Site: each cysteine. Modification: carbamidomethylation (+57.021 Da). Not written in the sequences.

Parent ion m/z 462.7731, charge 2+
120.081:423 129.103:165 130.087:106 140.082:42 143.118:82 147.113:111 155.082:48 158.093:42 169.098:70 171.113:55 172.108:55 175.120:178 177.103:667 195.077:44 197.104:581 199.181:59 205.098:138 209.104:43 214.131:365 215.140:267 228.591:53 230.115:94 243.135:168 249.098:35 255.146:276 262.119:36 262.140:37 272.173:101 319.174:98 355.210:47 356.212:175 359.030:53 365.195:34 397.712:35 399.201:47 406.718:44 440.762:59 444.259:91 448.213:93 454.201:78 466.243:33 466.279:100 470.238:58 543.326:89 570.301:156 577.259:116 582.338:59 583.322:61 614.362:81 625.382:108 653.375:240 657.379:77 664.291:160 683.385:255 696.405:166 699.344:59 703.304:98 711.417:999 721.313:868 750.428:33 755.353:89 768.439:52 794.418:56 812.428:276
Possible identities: {"GRPAVTAPR": "almost certain, 99%"}
Modified residues: none
Chemical formula: C39H69N15O11
Calculated monoisotopic mass: 923.5301 Da
Error: +1.7 ppm
Source protein: DNA-binding protein REPIN1 (REPIN1, Q9BWE0)
Position in protein: 218-226
Fragment ions:
* 158.093 = y(1)-17
* 175.120 = y(1)
* 197.104 = b(2)-17
* 214.131 = b(2)
* 255.146 = y(2)-17
* 272.173 = y(2)
* 356.212 = y(7)^2
* 365.195 = b(4)-17
* 444.259 = y(4)
* 543.326 = y(5)
* 582.338 = b(6)
* 614.362 = y(6)
* 625.382 = a(7)
* 653.375 = b(7)
* 711.417 = y(7)
* 750.428 = b(8)

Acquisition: The sample comes from Homo sapiens. Experimental condition: material: stress granule immunoprecipitate; genotype: FUS wild type; treatment: anti-GFP pull-down (GFP-G3BP1); stress: sodium arsenite 0.5 mM. Enzymatic digestion was performed using trypsin. MS/MS on Orbitrap Exploris 480, fragmentation by HCD.